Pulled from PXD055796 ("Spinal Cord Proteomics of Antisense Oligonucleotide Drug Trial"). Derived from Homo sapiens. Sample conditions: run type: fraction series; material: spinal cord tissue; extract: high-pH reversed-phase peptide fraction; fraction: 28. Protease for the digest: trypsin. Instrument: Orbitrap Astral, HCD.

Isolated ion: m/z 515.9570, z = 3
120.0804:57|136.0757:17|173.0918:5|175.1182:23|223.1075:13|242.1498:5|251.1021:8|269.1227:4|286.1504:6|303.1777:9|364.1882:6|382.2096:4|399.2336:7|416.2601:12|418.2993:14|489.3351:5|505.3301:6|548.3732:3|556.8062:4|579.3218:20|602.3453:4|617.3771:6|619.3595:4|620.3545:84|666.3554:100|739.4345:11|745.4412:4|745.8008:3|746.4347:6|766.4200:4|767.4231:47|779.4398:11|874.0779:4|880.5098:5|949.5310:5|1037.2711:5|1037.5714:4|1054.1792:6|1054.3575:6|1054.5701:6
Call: (tmtpro)-LSDFISYLQR (0.99)
PTMs: a TMTpro tag on the N-terminus; Elemental formula: C65[13C]7H113N15[15N]2O20; Calculated monoisotopic mass: 1544.8523 Da; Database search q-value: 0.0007; Protein: Protein disulfide-isomerase A3 (PDIA3, P30101); Specificity: one end was not made by the enzyme
Fragment annotation: y5 (666.3554) | b3 (620.3545) | F immonium (120.0804) | b4 (767.4231) | y1 (175.1182) | y4 (579.3218) | Y immonium (136.0757) | b1 (418.2993) | internal-SY-CO (223.1075) | y3 (416.2601) | y6 (779.4398) | a4 (739.4345) | y2 (303.1777) | internal-SY (251.1021) | y3-NH3 (399.2336) | internal-ISY (364.1882) | b2 (505.3301) | y2-NH3 (286.1504) | internal-LQ (242.1498) | b5 (880.5098) | b6-H2O (949.5310) | b3-H2O (602.3453)